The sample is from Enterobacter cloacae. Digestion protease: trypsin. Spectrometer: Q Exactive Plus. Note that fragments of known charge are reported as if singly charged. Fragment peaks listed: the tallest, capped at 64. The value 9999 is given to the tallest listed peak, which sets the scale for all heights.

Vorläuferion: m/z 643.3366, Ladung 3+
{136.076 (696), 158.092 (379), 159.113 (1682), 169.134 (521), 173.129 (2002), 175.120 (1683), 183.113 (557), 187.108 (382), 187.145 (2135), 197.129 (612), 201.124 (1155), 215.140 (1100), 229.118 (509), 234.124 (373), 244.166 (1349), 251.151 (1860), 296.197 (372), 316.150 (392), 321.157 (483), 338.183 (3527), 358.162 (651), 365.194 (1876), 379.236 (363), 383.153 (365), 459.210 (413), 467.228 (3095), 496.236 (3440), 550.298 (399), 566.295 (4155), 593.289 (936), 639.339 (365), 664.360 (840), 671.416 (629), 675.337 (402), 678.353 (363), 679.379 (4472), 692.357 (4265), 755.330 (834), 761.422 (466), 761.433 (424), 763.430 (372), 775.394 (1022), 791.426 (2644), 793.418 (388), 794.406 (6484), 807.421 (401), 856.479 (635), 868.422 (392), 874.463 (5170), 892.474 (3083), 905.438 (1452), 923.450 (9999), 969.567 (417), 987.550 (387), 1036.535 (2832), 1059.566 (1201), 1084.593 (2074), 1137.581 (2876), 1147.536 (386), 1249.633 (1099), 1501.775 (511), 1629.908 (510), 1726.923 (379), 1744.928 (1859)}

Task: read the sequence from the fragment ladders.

The uncharged mass of the precursor at m/z 643.3366 (3+) is 1926.988 Da.

y ions, from the C-terminus, starting at water plus a proton (19.018):
y1 175.120: +156.102 = R
y2 338.183: +163.063 = Y
y3 467.228: +129.045 = E
y4 566.295: +99.067 = V
y5 679.379: +113.084 = L/I
y6 794.406: +115.027 = D
y7 923.450: +129.044 = E
y8 1036.535: +113.085 = L/I
y9 1137.581: +101.046 = T
From the last y ion to the whole peptide (MH+): 790.41 = an unresolved gap

Beginning at a proton (1.007), read the b ions from the N-terminus:
b2 251.151: +250.144 = tentatively H + L/I, order unknown
b3 365.194: +114.043 = N
b4 496.236: +131.042 = M
b5 593.289: +97.053 = P
b6 692.357: +99.068 = V
b7 791.426: +99.069 = V
b8 892.474: +101.048 = T
b? 1249.633: +357.159 = an unresolved gap

Reading, N- to C-terminus: <250.144>NMPVVTLEDLVEYR (unresolved stretches are given as masses). Leu and Ile weigh the same, so both are written L.

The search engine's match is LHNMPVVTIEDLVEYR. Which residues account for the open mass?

250.144 = LH (calculated 250.143)
Its calculated mass is 1926.987 Da, and the precursor gives 1926.988.

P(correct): 0.99
Ions assigned: 175.120 is y1; 338.183 is y2; 467.228 is y3; 566.295 is y4; 679.379 is y5; 794.406 is y6; 923.450 is y7; 1036.535 is y8; 1137.581 is y9; 251.151 is b2; 365.194 is b3; 496.236 is b4; 593.289 is b5; 692.357 is b6; 791.426 is b7; 892.474 is b8; 1249.633 is b11; 158.092 is y1-NH3; 321.157 is y2-NH3; 905.438 is y7-H2O; 675.337 is b6-NH3; 874.463 is b8-H2O; 987.550 is b9-H2O; 664.360 is a6; 763.430 is a7; 169.134 is PV-CO internal; 173.129 is VT-CO internal; 183.113 is VT-H2O internal; 187.145 is TI-CO internal; 197.129 is PV internal; 201.124 is VT internal; 215.140 is TI internal; 229.118 is DL internal; 296.197 is PVV internal; 358.162 is IED internal; 383.153 is HNM internal; 459.210 is TIED internal; 136.076 is imm. Y